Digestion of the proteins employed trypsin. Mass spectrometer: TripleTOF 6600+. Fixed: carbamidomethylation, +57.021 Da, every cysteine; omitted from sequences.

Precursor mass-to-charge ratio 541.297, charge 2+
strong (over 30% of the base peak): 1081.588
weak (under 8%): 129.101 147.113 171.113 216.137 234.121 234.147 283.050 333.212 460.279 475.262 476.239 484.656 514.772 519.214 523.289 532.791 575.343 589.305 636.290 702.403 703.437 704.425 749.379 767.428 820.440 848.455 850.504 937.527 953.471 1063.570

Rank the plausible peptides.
{"GSSFKEIVSK": 0.99}

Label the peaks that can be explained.
  129.101 y(1)-H2O
  147.113 y(1)
  216.137 y(2)-H2O
  234.147 y(2)
  333.212 y(3)
  532.791 p-NH3++
  575.343 y(5)
  636.290 b(6)
  703.437 y(6)
  749.379 b(7)
  848.455 b(8)
  850.504 y(7)
  937.527 y(8)
  1081.588 p